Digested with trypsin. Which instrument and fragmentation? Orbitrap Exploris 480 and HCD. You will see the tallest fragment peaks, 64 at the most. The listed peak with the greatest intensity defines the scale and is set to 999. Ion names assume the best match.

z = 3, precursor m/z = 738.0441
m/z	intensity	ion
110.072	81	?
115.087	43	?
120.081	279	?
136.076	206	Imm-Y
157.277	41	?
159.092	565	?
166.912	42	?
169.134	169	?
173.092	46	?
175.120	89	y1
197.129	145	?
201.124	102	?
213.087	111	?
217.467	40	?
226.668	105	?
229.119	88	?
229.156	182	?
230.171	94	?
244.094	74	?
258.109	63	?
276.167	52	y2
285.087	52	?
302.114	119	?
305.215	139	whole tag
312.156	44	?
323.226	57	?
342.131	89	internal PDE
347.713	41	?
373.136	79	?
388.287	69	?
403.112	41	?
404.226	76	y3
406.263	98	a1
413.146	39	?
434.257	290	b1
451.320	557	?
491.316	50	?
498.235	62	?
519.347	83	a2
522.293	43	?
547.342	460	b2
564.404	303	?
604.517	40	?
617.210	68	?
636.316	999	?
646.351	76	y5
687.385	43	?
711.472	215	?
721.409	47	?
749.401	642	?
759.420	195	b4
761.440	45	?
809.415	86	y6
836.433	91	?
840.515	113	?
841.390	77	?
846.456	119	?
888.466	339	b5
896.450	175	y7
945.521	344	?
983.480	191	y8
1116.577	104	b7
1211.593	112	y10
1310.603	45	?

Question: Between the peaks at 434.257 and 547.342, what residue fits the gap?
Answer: The observed gap, 113.085, agrees with the residue mass of leucine or isoleucine (L/I), 113.084.

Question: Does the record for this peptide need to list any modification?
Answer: Yes - a TMTpro tag on the N-terminus.

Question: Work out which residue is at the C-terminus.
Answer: The residue is arginine (R).

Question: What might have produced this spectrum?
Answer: [TMTpro]-ELPDEIDISSYIEQTR
Assignment confidence: 99%

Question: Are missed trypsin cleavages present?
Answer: None were missed.